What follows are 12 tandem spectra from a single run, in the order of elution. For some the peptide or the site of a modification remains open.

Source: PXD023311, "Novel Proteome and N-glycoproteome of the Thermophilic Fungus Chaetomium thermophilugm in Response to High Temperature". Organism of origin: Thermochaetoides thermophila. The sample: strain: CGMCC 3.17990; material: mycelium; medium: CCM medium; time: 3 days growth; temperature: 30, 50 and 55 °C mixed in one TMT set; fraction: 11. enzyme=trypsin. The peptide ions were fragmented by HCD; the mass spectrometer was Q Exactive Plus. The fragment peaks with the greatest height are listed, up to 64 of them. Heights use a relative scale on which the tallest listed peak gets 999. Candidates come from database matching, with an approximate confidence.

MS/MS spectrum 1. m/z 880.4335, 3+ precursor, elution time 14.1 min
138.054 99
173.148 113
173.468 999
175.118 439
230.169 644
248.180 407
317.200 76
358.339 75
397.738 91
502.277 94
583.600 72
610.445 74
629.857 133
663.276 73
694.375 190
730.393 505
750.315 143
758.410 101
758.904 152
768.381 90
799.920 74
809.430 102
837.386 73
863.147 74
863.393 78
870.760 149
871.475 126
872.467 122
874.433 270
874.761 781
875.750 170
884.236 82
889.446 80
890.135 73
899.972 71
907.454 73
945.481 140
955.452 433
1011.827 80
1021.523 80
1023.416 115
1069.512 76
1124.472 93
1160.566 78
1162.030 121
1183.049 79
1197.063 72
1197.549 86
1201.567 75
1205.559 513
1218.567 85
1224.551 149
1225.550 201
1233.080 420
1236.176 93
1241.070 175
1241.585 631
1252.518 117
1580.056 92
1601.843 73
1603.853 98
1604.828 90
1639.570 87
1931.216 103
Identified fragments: {"precursor-NH3^3": 874.761, "cleaved tag": 230.169, "b5": 730.393, "y1": 175.118, "y13^2": 955.452, "b17^2": 1233.080, "precursor-H2O^3": 874.433, "b8^2": 694.375, "b17-NH3^2": 1224.551, "y6": 750.315, "b12^2": 945.481, "y17^2": 1162.030, "y10": 1252.518, "y8": 1023.416, "b9^2": 758.410, "b3": 502.277, "y9": 1124.472, "y7": 863.393, "b1": 317.200, "y15^2": 1069.512, "b10-H2O^2": 799.920, "y5": 663.276}
Match: [+229.1629]-SGQLDK[+229.1629]NE[+57.0215]QTC[+57.0215]LSNC[+57.0215]VDR
Chance of being right: 0.45
Other possibilities: none in contention
Neutral mass: 2638.279 Da

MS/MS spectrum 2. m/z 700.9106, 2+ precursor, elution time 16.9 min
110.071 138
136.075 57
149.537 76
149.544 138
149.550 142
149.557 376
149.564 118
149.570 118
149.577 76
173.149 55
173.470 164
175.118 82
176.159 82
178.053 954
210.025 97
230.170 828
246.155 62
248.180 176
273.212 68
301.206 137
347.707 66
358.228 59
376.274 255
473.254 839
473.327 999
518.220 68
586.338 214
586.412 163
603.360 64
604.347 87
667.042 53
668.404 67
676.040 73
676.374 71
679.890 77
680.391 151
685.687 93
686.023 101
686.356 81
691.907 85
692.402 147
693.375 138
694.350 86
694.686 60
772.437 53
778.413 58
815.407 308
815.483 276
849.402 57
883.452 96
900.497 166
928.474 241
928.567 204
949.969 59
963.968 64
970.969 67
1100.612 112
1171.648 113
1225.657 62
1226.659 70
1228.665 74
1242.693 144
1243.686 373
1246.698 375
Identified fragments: {"y2": 473.327, "b3": 473.254, "cleaved tag": 230.170, "b6": 815.407, "y5": 815.483, "y1": 376.274, "b4": 586.338, "y6": 928.567, "y3": 586.412, "precursor-NH3^2": 692.402, "b1": 301.206, "y8": 1100.612, "precursor-H2O^2": 691.907, "a1": 273.212, "b2": 358.228}
Match: [+229.1629]-AGDINN[+0.9840]LPK[+229.1629]
Chance of being right: 0.80
Other possibilities: [+229.1629]-AGDIN[+0.9840]NLPK[+229.1629], probability 0.15
The fragments leave the site open.
Neutral mass: 1399.807 Da

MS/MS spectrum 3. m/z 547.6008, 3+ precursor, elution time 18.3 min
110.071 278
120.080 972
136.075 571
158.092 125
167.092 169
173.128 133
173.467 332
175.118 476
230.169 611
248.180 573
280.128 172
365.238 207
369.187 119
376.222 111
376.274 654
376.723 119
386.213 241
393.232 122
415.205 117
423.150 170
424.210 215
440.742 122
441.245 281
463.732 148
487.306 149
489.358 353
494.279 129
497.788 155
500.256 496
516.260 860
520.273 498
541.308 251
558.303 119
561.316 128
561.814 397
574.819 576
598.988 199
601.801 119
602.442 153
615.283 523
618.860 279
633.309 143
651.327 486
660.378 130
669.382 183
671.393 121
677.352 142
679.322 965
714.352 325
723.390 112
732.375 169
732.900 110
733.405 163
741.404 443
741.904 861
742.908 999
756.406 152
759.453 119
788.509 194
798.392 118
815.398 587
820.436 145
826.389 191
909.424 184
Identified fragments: {"imm. F": 120.080, "b4": 679.322, "b3": 516.260, "cleaved tag": 230.169, "y7": 815.398, "imm. Y": 136.075, "y5": 615.283, "y4": 500.256, "a4": 651.327, "y1": 175.118, "y6": 714.352, "y3": 386.213, "b5": 826.389, "b6-H2O": 909.424, "y1-NH3": 158.092, "y3-NH3": 369.187, "a5": 798.392}
Match: [+229.1629]-N[+0.9840]GNYFTVDNPNR
Chance of being right: 0.75
Other possibilities: [+229.1629]-NGN[+0.9840]YFTVDNPNR, probability 0.20
The fragments leave the site open.
Neutral mass: 1639.781 Da

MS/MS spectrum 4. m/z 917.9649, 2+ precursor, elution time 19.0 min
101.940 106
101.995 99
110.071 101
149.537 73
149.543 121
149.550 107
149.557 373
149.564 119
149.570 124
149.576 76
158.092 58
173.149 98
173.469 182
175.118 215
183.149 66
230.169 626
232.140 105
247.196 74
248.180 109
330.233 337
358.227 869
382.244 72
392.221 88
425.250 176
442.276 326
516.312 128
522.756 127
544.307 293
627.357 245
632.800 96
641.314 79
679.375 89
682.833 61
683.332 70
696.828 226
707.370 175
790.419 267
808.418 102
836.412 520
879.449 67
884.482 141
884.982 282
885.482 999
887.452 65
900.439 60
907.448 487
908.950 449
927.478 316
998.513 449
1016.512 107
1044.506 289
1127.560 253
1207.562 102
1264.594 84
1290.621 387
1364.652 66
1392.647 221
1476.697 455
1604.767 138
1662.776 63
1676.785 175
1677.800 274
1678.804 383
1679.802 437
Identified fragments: {"b1": 358.227, "cleaved tag": 230.169, "b4": 836.412, "b5": 907.448, "y12": 1476.697, "precursor-NH3^2": 908.950, "y9": 998.513, "y11": 1290.621, "a1": 330.233, "y4": 442.276, "y8": 927.478, "b2": 544.307, "b6": 1044.506, "y7": 790.419, "y10": 1127.560, "y6": 627.357, "b9^2": 696.828, "b9": 1392.647, "y1": 175.118, "y4-NH3": 425.250, "b3": 707.370, "a2": 516.312, "b6^2": 522.756, "a6": 1016.512, "y2": 232.140, "b7": 1207.562, "a4": 808.418, "imm. H": 110.071, "b8^2": 632.800, "a3": 679.375, "b8": 1264.594, "a5": 879.449, "a9": 1364.652, "y1-NH3": 158.092}
Match: [+229.1629]-QWYEAHYGQPLGR picked at isotope +1
Chance of being right: 0.99
Other possibilities: none in contention
Calculated mass: 1832.9161 Da
Explained intensity: 63%
Bonds covered: 11 of 12
Neutral mass: 1833.915 Da (M+1 peak)

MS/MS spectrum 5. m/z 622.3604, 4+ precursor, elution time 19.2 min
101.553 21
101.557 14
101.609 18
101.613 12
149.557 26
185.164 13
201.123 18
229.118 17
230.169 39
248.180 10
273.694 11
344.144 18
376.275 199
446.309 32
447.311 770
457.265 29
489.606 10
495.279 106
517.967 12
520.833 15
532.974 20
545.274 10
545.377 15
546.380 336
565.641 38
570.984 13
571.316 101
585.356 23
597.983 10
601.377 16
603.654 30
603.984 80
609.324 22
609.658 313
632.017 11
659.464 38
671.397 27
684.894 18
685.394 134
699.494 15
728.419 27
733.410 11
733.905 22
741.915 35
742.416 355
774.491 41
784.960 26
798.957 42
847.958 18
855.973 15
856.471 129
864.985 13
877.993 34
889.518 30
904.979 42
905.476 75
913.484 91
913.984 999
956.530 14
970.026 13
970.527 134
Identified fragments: {"b12^2": 913.984, "y2": 447.311, "b9^2": 742.416, "y3": 546.380, "b12^3": 609.658, "y1": 376.275, "b13^2": 970.527, "b8^2": 685.394, "b11^2": 856.471, "b9^3": 495.279, "b11^3": 571.316, "b12-NH3^2": 905.476, "b10^2": 798.957, "b12-H2O^2": 904.979, "y5": 774.491, "cleaved tag": 230.169, "y4": 659.464, "y6": 889.518, "b8^3": 457.265, "b6^2": 585.356, "b9-NH3^2": 733.905, "b10^3": 532.974, "int LDD": 344.144, "int LD-CO": 201.123, "b11-NH3^2": 847.958, "int LD": 229.118, "b5^2": 520.833, "b9-H2O^2": 733.410, "y3^2": 273.694}
Match: [+229.1629]-K[+229.1629]RPAEEAENLDDLVAK[+229.1629] picked at isotope +1
Chance of being right: 0.99
Other possibilities: none in contention
Calculated mass: 2484.4156 Da
Explained intensity: 85%
Bonds covered: 10 of 15
Neutral mass: 2485.412 Da (M+1 peak)

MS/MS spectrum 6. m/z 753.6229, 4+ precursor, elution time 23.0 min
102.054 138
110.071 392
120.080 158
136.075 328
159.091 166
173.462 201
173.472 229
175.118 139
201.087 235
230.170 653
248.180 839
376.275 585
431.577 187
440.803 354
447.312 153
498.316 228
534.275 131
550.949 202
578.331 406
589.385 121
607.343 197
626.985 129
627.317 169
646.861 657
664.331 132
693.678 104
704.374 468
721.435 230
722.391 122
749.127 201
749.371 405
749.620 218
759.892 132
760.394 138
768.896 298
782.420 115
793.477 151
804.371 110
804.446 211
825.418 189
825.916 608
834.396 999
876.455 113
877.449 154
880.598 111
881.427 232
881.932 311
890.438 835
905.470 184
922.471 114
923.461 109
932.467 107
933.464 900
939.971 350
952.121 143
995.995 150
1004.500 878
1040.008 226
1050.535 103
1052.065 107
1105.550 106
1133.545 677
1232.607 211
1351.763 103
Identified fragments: {"b5": 834.396, "b6": 933.464, "b7": 1004.500, "y10^2": 890.438, "b8": 1133.545, "y6^2": 646.861, "cleaved tag": 230.170, "y9^2": 825.916, "y1": 376.275, "y7^2": 704.374, "y5^2": 578.331, "precursor-NH3^4": 749.371, "imm. H": 110.071, "y3^2": 440.803, "y11^2": 939.971, "imm. Y": 136.075, "y10-NH3^2": 881.932, "y8^2": 768.896, "int AE": 201.087, "y10-H2O^2": 881.427, "y4^2": 498.316, "y13^2": 1040.008, "precursor-NH3^4 isotope": 749.620, "b9": 1232.607, "y9^3": 550.949, "precursor-H2O^4": 749.127, "y6^3": 431.577, "a6": 905.470, "y11^3 isotope": 627.317, "imm. W": 159.091, "imm. F": 120.080, "imm. E": 102.054, "y8-H2O^2 isotope": 760.394, "y8-H2O^2": 759.892, "y11^3": 626.985, "y3": 880.598, "a8": 1105.550, "y13^3": 693.678}
Match: [+229.1629]-Q[-17.0265]YSWGVAEVENEDHC[+57.0215]DFK[+229.1629]K[+229.1629]
Chance of being right: 0.70
Other possibilities: none in contention
Neutral mass: 3010.462 Da

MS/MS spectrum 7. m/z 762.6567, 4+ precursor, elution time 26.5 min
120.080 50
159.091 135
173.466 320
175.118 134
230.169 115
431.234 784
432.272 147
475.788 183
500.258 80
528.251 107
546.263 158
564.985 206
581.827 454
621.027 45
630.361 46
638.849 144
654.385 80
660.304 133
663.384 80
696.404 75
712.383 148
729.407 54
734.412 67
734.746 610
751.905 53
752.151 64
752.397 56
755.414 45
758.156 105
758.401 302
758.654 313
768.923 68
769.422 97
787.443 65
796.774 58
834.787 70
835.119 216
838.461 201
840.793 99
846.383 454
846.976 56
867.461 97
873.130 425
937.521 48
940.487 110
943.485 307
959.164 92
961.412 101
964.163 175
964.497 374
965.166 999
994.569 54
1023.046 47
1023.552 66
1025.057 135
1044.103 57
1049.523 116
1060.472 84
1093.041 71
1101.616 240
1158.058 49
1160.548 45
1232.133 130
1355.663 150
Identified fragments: {"y4": 431.234, "b15^3": 734.746, "b6^2": 581.827, "y7": 846.383, "b18^3": 873.130, "precursor-NH3^4 isotope": 758.654, "y16^2": 943.485, "precursor-NH3^4": 758.401, "b15^2": 1101.616, "b10^3": 564.985, "b10-NH3^2": 838.461, "b4^2": 475.788, "y5": 546.263, "y12": 1355.663, "b8^2": 712.383, "b3^2": 432.272, "b7^2": 638.849, "imm. W": 159.091, "y1": 175.118, "y6": 660.304, "y18^2": 1049.523, "cleaved tag": 230.169, "precursor-H2O^4": 758.156, "y8": 961.412, "b9^2 isotope": 769.422, "y9": 1060.472, "b13^3": 663.384, "b14^3": 696.404, "y19^2": 1093.041, "b17^3": 834.787, "b9^2": 768.923, "b16^3": 796.774, "b14^2": 1044.103, "b10^2": 846.976, "b13^2": 994.569, "imm. F": 120.080, "b12^3": 630.361}
Match: [+229.1629]-FK[+229.1629]ESPDNFIRPVVVDWNN[+0.9840]GQAR
Chance of being right: 0.99
Other possibilities: none in contention
Calculated mass: 3046.6030 Da
Explained intensity: 65%
Bonds covered: 15 of 21
Neutral mass: 3046.598 Da

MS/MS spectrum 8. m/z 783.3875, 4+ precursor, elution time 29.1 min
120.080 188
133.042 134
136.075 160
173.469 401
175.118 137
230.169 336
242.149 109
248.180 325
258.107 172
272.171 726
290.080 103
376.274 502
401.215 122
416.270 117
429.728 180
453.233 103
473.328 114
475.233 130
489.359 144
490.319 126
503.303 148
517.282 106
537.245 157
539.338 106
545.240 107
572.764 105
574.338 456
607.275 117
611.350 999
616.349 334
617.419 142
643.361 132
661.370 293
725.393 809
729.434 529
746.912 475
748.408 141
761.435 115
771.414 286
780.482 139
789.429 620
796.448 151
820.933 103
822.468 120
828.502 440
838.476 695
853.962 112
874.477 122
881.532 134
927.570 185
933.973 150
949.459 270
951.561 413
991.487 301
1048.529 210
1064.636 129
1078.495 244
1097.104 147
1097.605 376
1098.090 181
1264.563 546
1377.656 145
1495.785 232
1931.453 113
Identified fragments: {"y5": 611.350, "y6": 725.393, "y2": 272.171, "y7": 838.476, "b6": 789.429, "b10": 1264.563, "b4": 574.338, "y8": 951.561, "cleaved tag": 230.169, "b5": 661.370, "b6-H2O": 771.414, "b7": 949.459, "b8": 1078.495, "y13": 1495.785, "int QE": 258.107, "b3": 503.303, "b11": 1377.656, "y1": 175.118, "imm. C(cam)": 133.042, "b5-H2O": 643.361, "y9": 1064.636, "y3": 401.215, "b2": 416.270, "a6": 761.435, "int IQ": 242.149, "int PSSC[+57.0215]L": 545.240, "int C[+57.0215]E": 290.080}
Match: [+229.1629]-SVSASQC[+57.0215]EGEIQEPSSC[+57.0215]LLLNPLEPR picked at isotope +1
Chance of being right: 0.95
Other possibilities: none in contention
Calculated mass: 3128.5321 Da
Explained intensity: 53%
Bonds covered: 18 of 25
Neutral mass: 3129.521 Da (M+1 peak)

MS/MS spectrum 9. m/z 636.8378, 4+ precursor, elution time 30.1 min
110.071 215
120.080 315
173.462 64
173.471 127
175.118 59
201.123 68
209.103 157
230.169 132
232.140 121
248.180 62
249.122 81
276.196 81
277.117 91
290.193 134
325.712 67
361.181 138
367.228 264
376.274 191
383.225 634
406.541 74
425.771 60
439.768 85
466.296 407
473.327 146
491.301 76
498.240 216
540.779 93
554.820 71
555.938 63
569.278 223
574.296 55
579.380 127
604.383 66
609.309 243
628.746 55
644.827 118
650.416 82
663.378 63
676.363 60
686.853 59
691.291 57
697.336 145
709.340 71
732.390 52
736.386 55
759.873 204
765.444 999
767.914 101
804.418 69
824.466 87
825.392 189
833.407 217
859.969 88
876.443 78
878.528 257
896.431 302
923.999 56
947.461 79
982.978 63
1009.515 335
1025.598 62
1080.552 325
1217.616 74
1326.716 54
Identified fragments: {"b5": 765.444, "b5^2": 383.225, "b2": 466.296, "y9": 1009.515, "y10": 1080.552, "imm. F": 120.080, "y8": 896.431, "b1": 367.228, "b6": 878.528, "y11^2": 609.309, "y5": 569.278, "y15^2": 833.407, "y4": 498.240, "imm. H": 110.071, "y14^2": 759.873, "y7": 825.392, "int AH": 209.103, "y6": 697.336, "y3": 361.181, "b3^2": 290.193, "cleaved tag": 230.169, "b3": 579.380, "y2": 232.140, "y12^2": 644.827, "b12^2": 767.914, "y10^2": 540.779, "b14^2": 859.969, "b6^2": 439.768, "b4": 650.416, "int FT": 249.122, "y17^2": 947.461, "y11^3": 406.541, "y11": 1217.616, "b8-H2O^2": 554.820, "b4^2": 325.712, "y15^3": 555.938, "y18^2": 982.978, "b7": 1025.598, "y1": 175.118, "b15^2": 923.999, "b10": 1326.716, "b11^2": 732.390}
Match: [+229.1629]-HVLADIFTEAHALAQQAHEGR picked at isotope +1
Chance of being right: 0.99
Other possibilities: none in contention
Calculated mass: 2542.3244 Da
Explained intensity: 82%
Bonds covered: 19 of 20
Neutral mass: 2543.322 Da (M+1 peak)

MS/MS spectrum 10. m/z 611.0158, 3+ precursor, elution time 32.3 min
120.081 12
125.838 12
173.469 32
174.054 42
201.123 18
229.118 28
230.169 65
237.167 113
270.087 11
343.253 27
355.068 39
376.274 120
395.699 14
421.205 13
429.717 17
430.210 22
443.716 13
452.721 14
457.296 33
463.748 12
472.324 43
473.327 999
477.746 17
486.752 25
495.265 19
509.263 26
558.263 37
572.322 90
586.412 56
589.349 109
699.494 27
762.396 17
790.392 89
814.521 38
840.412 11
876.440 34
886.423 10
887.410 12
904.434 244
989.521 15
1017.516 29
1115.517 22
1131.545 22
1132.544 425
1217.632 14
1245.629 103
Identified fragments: {"y2": 473.327, "b7": 1132.544, "b5": 904.434, "y1": 376.274, "y2^2": 237.167, "b8": 1245.629, "b3": 572.322, "b4": 790.392, "cleaved tag": 230.169, "y3": 586.412, "y5": 814.521, "a5": 876.440, "b2": 457.296, "b6": 1017.516, "int ID": 229.118, "b1": 343.253, "y4": 699.494, "b7-NH3": 1115.517, "int ID-CO": 201.123, "a4": 762.396, "a6": 989.521, "a8": 1217.632, "b5-NH3": 887.410, "b5-H2O": 886.423}
Match: [+229.1629]-LNDW[+31.9898]NIDLIPK[+229.1629]
Chance of being right: 0.90
Other possibilities: none in contention
Calculated mass: 1830.0293 Da
Explained intensity: 82%
Bonds covered: 10 of 10
Neutral mass: 1830.026 Da

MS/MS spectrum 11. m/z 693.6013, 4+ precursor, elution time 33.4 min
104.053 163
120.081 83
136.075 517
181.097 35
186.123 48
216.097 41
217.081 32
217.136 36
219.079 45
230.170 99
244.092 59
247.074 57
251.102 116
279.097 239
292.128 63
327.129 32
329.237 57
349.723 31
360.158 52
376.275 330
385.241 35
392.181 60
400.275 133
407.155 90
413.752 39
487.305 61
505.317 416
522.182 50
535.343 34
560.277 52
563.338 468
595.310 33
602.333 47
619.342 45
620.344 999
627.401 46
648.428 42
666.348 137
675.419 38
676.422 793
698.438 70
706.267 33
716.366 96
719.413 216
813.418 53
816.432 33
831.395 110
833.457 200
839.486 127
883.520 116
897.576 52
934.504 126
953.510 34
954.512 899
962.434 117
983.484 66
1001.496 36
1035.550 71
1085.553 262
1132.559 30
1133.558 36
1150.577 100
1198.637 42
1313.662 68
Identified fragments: {"y3": 620.344, "b6": 954.512, "b4": 676.422, "imm. Y": 136.075, "b3": 563.338, "y2": 505.317, "y1": 376.275, "int YD": 279.097, "y4": 719.413, "y5": 833.457, "imm. M": 104.053, "b2": 400.275, "b5": 839.486, "y6": 934.504, "int YD-CO": 251.102, "y8": 1150.577, "cleaved tag": 230.170, "int DYQ": 407.155, "y7": 1035.550, "int YQ": 292.128, "y2-H2O": 487.305, "int LYD": 392.181, "int QD": 244.092, "b1": 329.237, "int DYQD": 522.182, "y3-H2O": 602.333, "a4": 648.428, "int TN": 216.097, "y8-NH3": 1133.558, "a3": 535.343, "y5-NH3": 816.432, "int DT": 217.081, "y8-H2O": 1132.559}
Match: [+229.1629]-VAYLYDM[+15.9949]IDYQDTTNVDEK[+229.1629] picked at isotope +1
Chance of being right: 0.90
Other possibilities: none in contention
Calculated mass: 2769.3461 Da
Explained intensity: 77%
Bonds covered: 14 of 18
Neutral mass: 2770.376 Da (M+1 peak)

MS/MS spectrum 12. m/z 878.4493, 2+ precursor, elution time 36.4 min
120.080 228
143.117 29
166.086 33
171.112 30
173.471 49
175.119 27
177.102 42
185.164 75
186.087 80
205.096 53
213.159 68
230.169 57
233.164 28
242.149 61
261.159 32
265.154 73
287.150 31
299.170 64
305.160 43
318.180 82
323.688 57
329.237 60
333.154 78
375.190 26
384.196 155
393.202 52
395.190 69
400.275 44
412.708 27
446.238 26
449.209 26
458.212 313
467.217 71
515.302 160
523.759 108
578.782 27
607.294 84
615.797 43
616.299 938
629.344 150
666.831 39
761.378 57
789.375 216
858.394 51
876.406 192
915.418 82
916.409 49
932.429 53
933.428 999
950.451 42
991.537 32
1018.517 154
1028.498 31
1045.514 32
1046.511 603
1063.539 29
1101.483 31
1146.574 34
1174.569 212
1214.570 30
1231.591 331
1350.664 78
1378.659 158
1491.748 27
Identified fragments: {"b7": 933.428, "b8": 1046.511, "b10": 1231.591, "imm. F": 120.080, "b5": 789.375, "b9": 1174.569, "b6": 876.406, "b3": 515.302, "b11": 1378.659, "a8": 1018.517, "b4": 629.344, "int GFL": 318.180, "b7-H2O": 915.418, "int QG": 186.087, "a11": 1350.664, "int QGF": 333.154, "int LV-CO": 185.164, "y2": 265.154, "int LV": 213.159, "int GLQ": 299.170, "int LQ": 242.149, "b1": 329.237, "a5": 761.378, "cleaved tag": 230.169, "int GF": 205.096, "b6-H2O": 858.394, "b7-NH3": 916.409, "b2": 400.275, "int GF-CO": 177.102, "a9": 1146.574, "y1": 166.086, "int FL": 261.159, "b8-H2O": 1028.498, "int GL": 171.112, "b10-NH3": 1214.570, "int GL-CO": 143.117, "int FL-CO": 233.164, "b12": 1491.748, "int LQGF": 446.238}
Match: [+229.1629]-VADNC[+57.0215]SGLQGFLVF
Chance of being right: 0.99
Other possibilities: none in contention
Calculated mass: 1754.8864 Da
Explained intensity: 67%
Bonds covered: 13 of 13
Neutral mass: 1754.884 Da